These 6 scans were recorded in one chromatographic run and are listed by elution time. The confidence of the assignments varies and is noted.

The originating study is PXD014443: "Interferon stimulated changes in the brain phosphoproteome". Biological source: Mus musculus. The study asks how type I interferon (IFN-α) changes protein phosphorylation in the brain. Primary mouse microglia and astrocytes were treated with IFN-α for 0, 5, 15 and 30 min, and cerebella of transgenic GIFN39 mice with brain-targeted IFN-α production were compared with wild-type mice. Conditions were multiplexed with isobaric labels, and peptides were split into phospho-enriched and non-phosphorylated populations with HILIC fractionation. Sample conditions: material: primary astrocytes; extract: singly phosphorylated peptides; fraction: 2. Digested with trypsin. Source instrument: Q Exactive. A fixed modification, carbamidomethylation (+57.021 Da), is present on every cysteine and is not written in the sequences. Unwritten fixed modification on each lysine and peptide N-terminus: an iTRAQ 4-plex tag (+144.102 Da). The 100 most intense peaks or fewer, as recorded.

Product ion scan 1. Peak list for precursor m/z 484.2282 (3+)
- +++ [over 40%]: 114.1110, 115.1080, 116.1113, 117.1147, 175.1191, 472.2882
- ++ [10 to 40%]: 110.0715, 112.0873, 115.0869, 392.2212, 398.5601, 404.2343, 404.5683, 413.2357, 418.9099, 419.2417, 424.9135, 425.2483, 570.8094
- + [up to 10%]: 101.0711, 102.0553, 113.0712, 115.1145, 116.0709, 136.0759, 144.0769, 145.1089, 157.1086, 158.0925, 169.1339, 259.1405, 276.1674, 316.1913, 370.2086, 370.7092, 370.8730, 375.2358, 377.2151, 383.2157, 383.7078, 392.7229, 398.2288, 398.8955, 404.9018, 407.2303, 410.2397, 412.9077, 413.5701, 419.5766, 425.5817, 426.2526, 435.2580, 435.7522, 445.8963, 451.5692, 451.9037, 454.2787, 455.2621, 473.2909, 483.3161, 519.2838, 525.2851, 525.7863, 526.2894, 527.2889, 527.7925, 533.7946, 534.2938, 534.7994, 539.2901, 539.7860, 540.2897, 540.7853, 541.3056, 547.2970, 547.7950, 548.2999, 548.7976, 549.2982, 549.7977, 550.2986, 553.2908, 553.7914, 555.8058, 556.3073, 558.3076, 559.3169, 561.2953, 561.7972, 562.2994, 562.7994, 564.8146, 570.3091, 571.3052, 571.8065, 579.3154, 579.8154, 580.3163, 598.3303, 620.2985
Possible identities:
* SRSRT(+79.97)S(+79.97)PVTR: 0.70
* S(+79.97)RSRTS(+79.97)PVTR: 0.15
* SRS(+79.97)RTS(+79.97)PVTR: 0.05
Localization is not certain.
Precursor neutral mass: 1449.663 Da
Ion assignments, taking the likeliest candidate: [(175.12, "y1"), (276.17, "y2"), (375.24, "y3"), (472.29, "y4"), (316.19, "b4^2"), (157.11, "y1-H2O"), (158.09, "y1-NH3"), (259.14, "y2-NH3"), (454.28, "y4-H2O"), (455.26, "y4-NH3"), (541.31, "y5-H3PO4"), (451.57, "precursor-H3PO4^3"), (112.09, "imm(R-NH3)"), (145.11, "whole tag"), (114.11, "reporter"), (115.11, "reporter"), (115.11, "reporter"), (116.11, "reporter"), (117.11, "reporter"), (451.90, "precursor-H3PO4^3 M+1"), (473.29, "y4 M+1")]

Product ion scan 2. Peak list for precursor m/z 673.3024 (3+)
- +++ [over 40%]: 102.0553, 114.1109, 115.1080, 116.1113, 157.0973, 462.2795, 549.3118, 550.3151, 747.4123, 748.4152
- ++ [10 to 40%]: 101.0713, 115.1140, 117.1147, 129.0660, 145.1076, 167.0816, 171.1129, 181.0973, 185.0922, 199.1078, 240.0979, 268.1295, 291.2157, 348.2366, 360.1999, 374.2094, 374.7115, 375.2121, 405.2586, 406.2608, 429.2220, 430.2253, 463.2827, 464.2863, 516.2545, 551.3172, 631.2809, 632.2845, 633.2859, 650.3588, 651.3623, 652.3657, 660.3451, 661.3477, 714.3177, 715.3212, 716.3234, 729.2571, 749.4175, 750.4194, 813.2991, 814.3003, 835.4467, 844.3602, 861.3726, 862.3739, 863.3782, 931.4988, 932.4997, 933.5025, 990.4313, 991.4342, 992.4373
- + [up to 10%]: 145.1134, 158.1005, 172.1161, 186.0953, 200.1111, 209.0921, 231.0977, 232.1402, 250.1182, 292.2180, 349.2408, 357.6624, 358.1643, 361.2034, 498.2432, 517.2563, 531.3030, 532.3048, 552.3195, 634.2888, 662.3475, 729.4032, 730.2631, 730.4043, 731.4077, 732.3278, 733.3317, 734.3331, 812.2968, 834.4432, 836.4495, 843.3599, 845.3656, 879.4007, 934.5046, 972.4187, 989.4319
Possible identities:
* SQS(+79.97)SDTEQPSPTSGGGK: 0.80
* SQSS(+79.97)DTEQPSPTSGGGK: 0.20
Localization is not certain.
Precursor neutral mass: 2016.885 Da
Ion assignments, taking the likeliest candidate: [(291.22, "y1"), (348.24, "y2"), (405.26, "y3"), (462.28, "y4"), (549.31, "y5"), (650.36, "y6"), (747.41, "y7"), (374.21, "y7^2"), (834.44, "y8"), (931.50, "y9"), (232.14, "b1"), (360.20, "b2"), (729.26, "b5"), (531.30, "y5-H2O"), (729.40, "y7-H2O"), (429.22, "b3-H3PO4"), (516.25, "b4-H3PO4"), (631.28, "b5-H3PO4"), (732.33, "b6-H3PO4"), (812.30, "b6-H2O"), (861.37, "b7-H3PO4"), (989.43, "b8-H3PO4"), (101.07, "imm(Q)"), (102.06, "imm(E)"), (145.11, "whole tag"), (114.11, "reporter"), (115.11, "reporter"), (115.11, "reporter"), (116.11, "reporter"), (117.11, "reporter"), (292.22, "y1 M+1"), (349.24, "y2 M+1"), (361.20, "b2 M+1"), (406.26, "y3 M+1"), (463.28, "y4 M+1"), (464.29, "y4 M+2"), (730.26, "b5 M+1")]

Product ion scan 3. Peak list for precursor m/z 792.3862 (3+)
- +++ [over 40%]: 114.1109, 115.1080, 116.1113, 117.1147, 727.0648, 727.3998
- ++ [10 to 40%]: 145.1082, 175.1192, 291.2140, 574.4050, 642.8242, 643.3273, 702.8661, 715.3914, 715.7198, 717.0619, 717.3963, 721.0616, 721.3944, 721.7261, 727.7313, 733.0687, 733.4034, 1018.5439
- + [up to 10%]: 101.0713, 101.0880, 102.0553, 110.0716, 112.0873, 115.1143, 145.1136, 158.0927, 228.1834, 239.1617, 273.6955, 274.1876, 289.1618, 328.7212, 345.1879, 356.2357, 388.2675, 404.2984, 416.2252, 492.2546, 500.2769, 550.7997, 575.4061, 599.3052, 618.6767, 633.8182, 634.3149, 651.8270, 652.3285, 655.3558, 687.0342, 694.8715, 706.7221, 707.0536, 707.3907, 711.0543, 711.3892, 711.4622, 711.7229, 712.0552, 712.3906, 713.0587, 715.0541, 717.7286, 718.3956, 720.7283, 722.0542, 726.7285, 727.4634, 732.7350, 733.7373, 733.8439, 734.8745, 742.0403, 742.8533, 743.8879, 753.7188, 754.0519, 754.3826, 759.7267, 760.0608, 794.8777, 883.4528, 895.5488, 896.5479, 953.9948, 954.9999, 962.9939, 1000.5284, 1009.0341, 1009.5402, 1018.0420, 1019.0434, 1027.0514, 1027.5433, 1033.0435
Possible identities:
* AEAT(+79.97)TRSRESS(+79.97)PSHGLLK: 0.25
* AEATT(+79.97)RSRESS(+79.97)PSHGLLK: 0.15
* AEATTRSRES(+79.97)S(+79.97)PSHGLLK: 0.15
* AEATTRS(+79.97)RESS(+79.97)PSHGLLK: 0.10
Localization is not certain.
Precursor neutral mass: 2374.137 Da
Ion assignments, taking the likeliest candidate: [(291.21, "y1"), (404.30, "y2"), (574.41, "y4"), (711.46, "y5"), (356.24, "y5^2"), (895.55, "y7"), (345.19, "b2"), (416.23, "b3"), (274.19, "y1-NH3"), (500.28, "b8-H3PO4^2"), (759.73, "precursor-H3PO4^3"), (102.06, "imm(E)"), (110.07, "imm(H)"), (112.09, "imm(R-NH3)"), (145.11, "whole tag"), (114.11, "reporter"), (115.11, "reporter"), (115.11, "reporter"), (116.11, "reporter"), (117.11, "reporter"), (575.41, "y4 M+1"), (760.06, "precursor-H3PO4^3 M+1"), (896.55, "y7 M+1")]

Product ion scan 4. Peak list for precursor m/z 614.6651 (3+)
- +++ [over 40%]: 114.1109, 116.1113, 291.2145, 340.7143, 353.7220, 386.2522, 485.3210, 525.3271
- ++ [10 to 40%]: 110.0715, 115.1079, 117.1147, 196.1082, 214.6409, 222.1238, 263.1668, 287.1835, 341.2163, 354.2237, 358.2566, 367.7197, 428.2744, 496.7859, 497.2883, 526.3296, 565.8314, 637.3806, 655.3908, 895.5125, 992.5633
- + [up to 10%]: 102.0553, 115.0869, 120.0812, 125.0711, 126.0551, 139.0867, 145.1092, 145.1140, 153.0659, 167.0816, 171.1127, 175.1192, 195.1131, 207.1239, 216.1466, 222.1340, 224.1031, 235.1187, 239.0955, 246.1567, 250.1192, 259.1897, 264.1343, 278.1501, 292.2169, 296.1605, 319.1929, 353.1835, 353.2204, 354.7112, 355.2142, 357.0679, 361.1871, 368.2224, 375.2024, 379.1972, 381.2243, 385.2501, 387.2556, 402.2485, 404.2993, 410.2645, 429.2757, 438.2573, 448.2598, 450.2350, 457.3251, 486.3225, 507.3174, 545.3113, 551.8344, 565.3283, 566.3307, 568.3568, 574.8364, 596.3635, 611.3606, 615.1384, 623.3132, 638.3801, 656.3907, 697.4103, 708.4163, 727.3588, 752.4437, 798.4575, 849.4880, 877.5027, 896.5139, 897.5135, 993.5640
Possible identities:
* AAVVTS(+79.97)PPPTTAPHK: 0.90
* AAVVT(+79.97)SPPPTTAPHK: 0.10
Localization is not certain.
Share of listed intensity explained: 60% | Precursor neutral mass: 1840.973 Da
Ion assignments, taking the likeliest candidate: [(291.21, "y1"), (428.27, "y2"), (214.64, "y2^2"), (525.33, "y3"), (263.17, "y3^2"), (596.36, "y4"), (697.41, "y5"), (798.46, "y6"), (895.51, "y7"), (448.26, "y7^2"), (992.56, "y8"), (496.79, "y8^2"), (545.31, "y9^2"), (216.15, "b1"), (287.18, "b2"), (386.25, "b3"), (485.32, "b4"), (410.26, "y2-H2O"), (507.32, "y3-H2O"), (877.50, "y7-H2O"), (568.36, "b5-H2O"), (655.39, "b6-H3PO4"), (752.44, "b7-H3PO4"), (849.49, "b8-H3PO4"), (259.19, "a2"), (358.26, "a3"), (457.33, "a4"), (171.11, "int(AV)"), (195.11, "int(PP)"), (207.12, "int(PH-CO)"), (235.12, "int(PH)"), (278.15, "int(PPT-H2O)"), (296.16, "int(PPT)"), (110.07, "imm(H)"), (145.11, "whole tag"), (114.11, "reporter"), (115.11, "reporter"), (116.11, "reporter"), (117.11, "reporter"), (292.22, "y1 M+1"), (387.26, "b3 M+1"), (429.28, "y2 M+1"), (486.32, "b4 M+1"), (497.29, "y8^2 M+1"), (526.33, "y3 M+1"), (656.39, "b6-H3PO4 M+1"), (896.51, "y7 M+1"), (897.51, "y7 M+2"), (993.56, "y8 M+1")]

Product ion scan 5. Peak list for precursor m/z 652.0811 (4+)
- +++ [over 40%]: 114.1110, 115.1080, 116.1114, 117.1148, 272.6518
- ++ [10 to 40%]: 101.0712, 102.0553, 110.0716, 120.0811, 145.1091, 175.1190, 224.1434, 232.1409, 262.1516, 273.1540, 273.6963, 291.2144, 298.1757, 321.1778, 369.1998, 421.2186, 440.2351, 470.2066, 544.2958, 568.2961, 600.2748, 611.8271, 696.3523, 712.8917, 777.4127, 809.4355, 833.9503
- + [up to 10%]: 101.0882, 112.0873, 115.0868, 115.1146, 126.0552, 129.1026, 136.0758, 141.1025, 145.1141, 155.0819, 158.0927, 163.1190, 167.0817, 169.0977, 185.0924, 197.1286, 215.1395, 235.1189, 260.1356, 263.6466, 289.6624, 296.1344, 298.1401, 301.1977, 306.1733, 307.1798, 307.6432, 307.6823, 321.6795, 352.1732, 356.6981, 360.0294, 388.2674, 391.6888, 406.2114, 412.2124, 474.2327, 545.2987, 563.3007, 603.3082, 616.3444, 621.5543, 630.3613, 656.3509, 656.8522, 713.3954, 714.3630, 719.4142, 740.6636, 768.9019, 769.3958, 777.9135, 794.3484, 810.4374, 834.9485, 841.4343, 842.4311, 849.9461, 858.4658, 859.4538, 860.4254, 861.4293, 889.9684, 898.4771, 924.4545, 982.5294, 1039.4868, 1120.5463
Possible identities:
* RSSS(+79.97)PAELELKDDLQQAHGR: 0.85
* RSS(+79.97)SPAELELKDDLQQAHGR: 0.05
* RS(+79.97)SSPAELELKDDLQQAHGR: 0.05
Localization is not certain.
Share of listed intensity explained: 72% | Precursor neutral mass: 2604.295 Da
Ion assignments, taking the likeliest candidate: [(175.12, "y1"), (232.14, "y2"), (369.20, "y3"), (440.24, "y4"), (568.30, "y5"), (696.35, "y6"), (809.44, "y7"), (924.45, "y8"), (1039.49, "y9"), (656.35, "y10^2"), (712.89, "y11^2"), (777.41, "y12^2"), (833.95, "y13^2"), (898.48, "y14^2"), (982.53, "y16^2"), (470.21, "b7^2"), (841.43, "b12^2"), (158.09, "y1-NH3"), (352.17, "y3-NH3"), (768.90, "y12-NH3^2"), (889.97, "y14-NH3^2"), (544.30, "b4-H3PO4"), (272.65, "b4-H3PO4^2"), (321.18, "b5-H3PO4^2"), (356.70, "b6-H3PO4^2"), (421.22, "b7-H3PO4^2"), (849.95, "b13-H3PO4^2"), (141.10, "int(PA-CO)"), (169.10, "int(PA)"), (298.14, "int(PAE)"), (616.34, "int(LKDD)"), (630.36, "int(ELKD)"), (101.07, "imm(Q)"), (102.06, "imm(E)"), (110.07, "imm(H)"), (112.09, "imm(R-NH3)"), (145.11, "whole tag"), (114.11, "reporter"), (115.11, "reporter"), (115.11, "reporter"), (116.11, "reporter"), (117.11, "reporter"), (273.15, "b4-H3PO4^2 M+1"), (321.68, "b5-H3PO4^2 M+1"), (545.30, "b4-H3PO4 M+1"), (656.85, "y10^2 M+1"), (713.40, "y11^2 M+1"), (777.91, "y12^2 M+1"), (810.44, "y7 M+1")]

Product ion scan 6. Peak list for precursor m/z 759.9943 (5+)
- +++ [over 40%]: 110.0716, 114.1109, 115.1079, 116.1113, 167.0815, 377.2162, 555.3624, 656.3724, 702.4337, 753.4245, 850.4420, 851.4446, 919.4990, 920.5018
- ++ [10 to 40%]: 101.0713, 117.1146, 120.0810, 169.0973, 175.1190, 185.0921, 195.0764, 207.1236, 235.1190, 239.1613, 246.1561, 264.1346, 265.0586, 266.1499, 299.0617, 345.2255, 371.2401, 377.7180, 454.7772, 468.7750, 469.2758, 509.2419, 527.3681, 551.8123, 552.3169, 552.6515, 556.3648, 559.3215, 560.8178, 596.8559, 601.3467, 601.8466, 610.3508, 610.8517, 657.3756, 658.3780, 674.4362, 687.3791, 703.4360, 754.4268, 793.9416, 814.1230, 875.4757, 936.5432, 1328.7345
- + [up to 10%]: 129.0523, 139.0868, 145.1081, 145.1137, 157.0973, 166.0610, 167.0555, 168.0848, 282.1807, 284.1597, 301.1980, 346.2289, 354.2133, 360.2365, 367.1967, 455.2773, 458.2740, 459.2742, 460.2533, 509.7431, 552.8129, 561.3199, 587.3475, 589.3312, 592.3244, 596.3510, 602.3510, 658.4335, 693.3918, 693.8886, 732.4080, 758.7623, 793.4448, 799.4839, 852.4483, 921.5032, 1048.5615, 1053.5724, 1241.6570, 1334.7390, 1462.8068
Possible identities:
* TVPLFPHPS(+79.97)VPSLSPTESKPALQPS(+79.97)PPTSPVR: 0.70
* TVPLFPHPSVPS(+79.97)LSPTESKPALQPS(+79.97)PPTSPVR: 0.20
* TVPLFPHPSVPSLS(+79.97)PTESKPALQPS(+79.97)PPTSPVR: 0.10
Localization is not certain.
Precursor neutral mass: 3794.935 Da
Ion assignments, taking the likeliest candidate: [(175.12, "y1"), (371.24, "y3"), (458.27, "y4"), (559.32, "y5"), (656.37, "y6"), (753.42, "y7"), (377.22, "y7^2"), (509.24, "y9^2"), (246.16, "b1"), (345.23, "b2"), (555.36, "b4"), (702.43, "b5"), (799.48, "b6"), (936.54, "b7"), (468.78, "b7^2"), (354.21, "y3-NH3"), (919.50, "y9-H3PO4"), (460.25, "y9-H3PO4^2"), (1328.73, "y13-H3PO4"), (551.81, "b9-H3PO4^2"), (601.35, "b10-H3PO4^2"), (693.39, "b12-H3PO4^2"), (793.44, "b14-H3PO4^2"), (527.37, "a4"), (674.44, "a5"), (157.10, "int(PS-CO)"), (167.08, "int(PS-H2O)"), (169.10, "int(PA)"), (185.09, "int(PS)"), (207.12, "int(PH-CO)"), (235.12, "int(PH)"), (265.06, "int(PS(+79.97))"), (266.15, "int(VPS-H2O)"), (282.18, "int(PAL)"), (284.16, "int(VPS)"), (360.24, "int(SK)"), (592.32, "int(PLFPH)"), (687.38, "int(PTESK)"), (101.07, "imm(Q)"), (110.07, "imm(H)"), (120.08, "imm(F)"), (145.11, "whole tag"), (114.11, "reporter"), (115.11, "reporter"), (116.11, "reporter"), (117.11, "reporter"), (168.08, "int(PS-H2O) M+1"), (346.23, "b2 M+1"), (377.72, "y7^2 M+1"), (469.28, "b7^2 M+1"), (509.74, "y9^2 M+1"), (552.32, "b9-H3PO4^2 M+1"), (556.36, "b4 M+1"), (601.85, "b10-H3PO4^2 M+1"), (602.35, "b10-H3PO4^2 M+2"), (657.38, "y6 M+1"), (658.38, "y6 M+2"), (693.89, "b12-H3PO4^2 M+1"), (703.44, "b5 M+1"), (754.43, "y7 M+1"), (793.94, "b14-H3PO4^2 M+1"), (920.50, "y9-H3PO4 M+1"), (921.50, "y9-H3PO4 M+2")]